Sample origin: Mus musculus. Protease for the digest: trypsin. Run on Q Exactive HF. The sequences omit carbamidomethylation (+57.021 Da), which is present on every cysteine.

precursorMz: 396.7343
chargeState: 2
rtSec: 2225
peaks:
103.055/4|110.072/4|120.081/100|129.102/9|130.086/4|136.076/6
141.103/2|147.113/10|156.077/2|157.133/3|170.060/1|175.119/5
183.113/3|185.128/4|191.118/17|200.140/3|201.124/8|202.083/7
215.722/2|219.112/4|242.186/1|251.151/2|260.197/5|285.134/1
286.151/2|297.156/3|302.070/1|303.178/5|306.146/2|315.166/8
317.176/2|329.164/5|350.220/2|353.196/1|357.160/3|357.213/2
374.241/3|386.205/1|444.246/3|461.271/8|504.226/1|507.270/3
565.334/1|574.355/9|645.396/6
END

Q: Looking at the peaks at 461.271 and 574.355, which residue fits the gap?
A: The residue mass of leucine or isoleucine (L/I) is 113.084, which matches the gap of 113.084.

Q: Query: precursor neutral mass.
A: The value is 791.454 Da, the product of (m/z − 1.00728) and 2.

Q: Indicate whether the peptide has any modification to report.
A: The answer is no.

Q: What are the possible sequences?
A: {"FALSNLK": "99%"}

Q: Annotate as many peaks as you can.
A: imm(F) (120.08), y1-18 (129.10), y1-17 (130.09), y1 (147.11), internal AL-28 (157.13), internal LS-18 (183.11), internal AL (185.13), a2 (191.12), internal LS (201.12), internal SN (202.08), b2 (219.11), y2-18 (242.19), y2 (260.20), internal LSN-18 (297.16), internal LSN (315.17), y3-17 (357.21), y3 (374.24), internal ALSN (386.21), y4-17 (444.25), y4 (461.27), y5 (574.36), y6 (645.40)

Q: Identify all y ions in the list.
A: y1, y2, y3, y4, y5 and y6.

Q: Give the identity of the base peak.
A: The peak at m/z 120.081 is imm(F): the immonium ion of phenylalanine.

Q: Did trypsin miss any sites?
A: None present.